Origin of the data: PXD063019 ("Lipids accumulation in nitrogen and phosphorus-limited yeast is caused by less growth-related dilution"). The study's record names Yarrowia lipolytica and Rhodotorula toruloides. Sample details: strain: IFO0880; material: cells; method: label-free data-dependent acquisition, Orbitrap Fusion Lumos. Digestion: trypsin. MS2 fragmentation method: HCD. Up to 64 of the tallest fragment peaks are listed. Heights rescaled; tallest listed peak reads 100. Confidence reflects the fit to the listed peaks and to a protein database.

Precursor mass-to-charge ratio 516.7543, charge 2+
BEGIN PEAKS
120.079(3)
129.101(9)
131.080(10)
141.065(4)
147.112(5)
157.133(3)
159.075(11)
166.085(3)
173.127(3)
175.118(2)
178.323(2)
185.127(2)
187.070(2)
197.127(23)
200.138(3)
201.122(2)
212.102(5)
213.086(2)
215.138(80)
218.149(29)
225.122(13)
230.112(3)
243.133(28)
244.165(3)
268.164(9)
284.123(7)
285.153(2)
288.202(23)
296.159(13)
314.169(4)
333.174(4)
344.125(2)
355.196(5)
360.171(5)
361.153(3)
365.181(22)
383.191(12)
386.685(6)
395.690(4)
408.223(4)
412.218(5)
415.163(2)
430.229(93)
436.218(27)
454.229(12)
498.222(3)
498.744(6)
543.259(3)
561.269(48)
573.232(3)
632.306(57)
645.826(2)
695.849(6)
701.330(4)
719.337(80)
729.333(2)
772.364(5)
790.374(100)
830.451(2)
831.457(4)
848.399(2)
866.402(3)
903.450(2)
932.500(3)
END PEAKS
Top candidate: ELASAMPDAK
Confidence: 99%
Modified residues: none | Calculated monoisotopic mass: 1031.4957 Da | Mass error: -1.6 ppm | Explained intensity: 80% | Bonds covered: 9 of 9 | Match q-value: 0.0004 | Observed mass: 1031.494 Da | Order not shown by the fragments: none
Assigned peaks:
y1-H2O	129.101
internal AS-CO	131.080
internal AS-H2O	141.065
y1	147.112
internal LA-CO	157.133
internal AS	159.075
internal LA	185.127
internal DA	187.070
y2-H2O	200.138
y2-NH3	201.122
internal ASA-H2O	212.102
internal PD	213.086
a2	215.138
y2	218.149
b2-H2O	225.122
internal ASA	230.112
b2	243.133
internal PDA	284.123
b3-H2O	296.159
b3	314.169
y3	333.174
internal MPD	344.125
y7 2+	360.171
internal ASAM	361.153
b4-H2O	383.191
y8-H2O 2+	386.685
y8 2+	395.690
y4-H2O	412.218
internal AMPD	415.163
y4	430.229
b5-H2O	454.229
y5-H2O	543.259
y5	561.269
y6	632.306
y7-H2O	701.330
y7	719.337
y8-H2O	772.364
y8	790.374
y9	903.450